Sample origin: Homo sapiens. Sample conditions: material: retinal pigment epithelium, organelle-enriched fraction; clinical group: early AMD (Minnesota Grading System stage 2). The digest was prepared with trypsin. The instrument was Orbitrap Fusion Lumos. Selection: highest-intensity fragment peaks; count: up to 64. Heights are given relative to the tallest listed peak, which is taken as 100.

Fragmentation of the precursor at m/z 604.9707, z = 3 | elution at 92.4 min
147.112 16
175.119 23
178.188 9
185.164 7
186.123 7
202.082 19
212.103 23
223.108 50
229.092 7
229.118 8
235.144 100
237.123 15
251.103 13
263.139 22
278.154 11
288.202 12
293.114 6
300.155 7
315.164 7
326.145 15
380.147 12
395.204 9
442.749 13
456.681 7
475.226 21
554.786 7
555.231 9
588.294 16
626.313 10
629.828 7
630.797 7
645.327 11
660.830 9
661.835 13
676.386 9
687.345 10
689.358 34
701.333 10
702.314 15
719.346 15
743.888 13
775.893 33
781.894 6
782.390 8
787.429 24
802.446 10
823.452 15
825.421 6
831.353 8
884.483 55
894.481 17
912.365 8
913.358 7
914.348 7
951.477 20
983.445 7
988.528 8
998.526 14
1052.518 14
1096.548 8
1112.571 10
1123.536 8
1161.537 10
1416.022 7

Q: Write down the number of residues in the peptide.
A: 15 residues.

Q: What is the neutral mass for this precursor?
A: 1811.890 Da, i.e. (m/z − 1.00728) × 3.

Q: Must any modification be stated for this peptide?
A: Yes, record oxidation on M12.

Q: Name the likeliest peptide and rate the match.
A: YVLDAAQTHIYM(ox)LMK - very likely, 95%

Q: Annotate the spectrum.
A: 147.112 -> y1+; 235.144 -> a2+; 263.139 -> b2+; 278.154 -> y2+; 300.155 -> int LDA; 555.231 -> int YM(ox)LM; 626.313 -> y10++; 629.828 -> y11-CH4SO++; 661.835 -> y11++; 687.345 -> y12-CH4SO++; 701.333 -> y5+; 719.346 -> y12++; 743.888 -> y13-CH4SO++; 775.893 -> y13++; 825.421 -> y14++; 951.477 -> y7+; 988.528 -> y8-CH4SO+; 1052.518 -> y8+; 1112.571 -> b10+

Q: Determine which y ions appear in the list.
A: y1, y2, y5, y7, y8, y10, y11, y12, y13 and y14.

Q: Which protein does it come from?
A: Regulator of G-protein signaling 9 (RGS9, O75916), residues 386 to 400.

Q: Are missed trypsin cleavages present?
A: Missed sites: 0.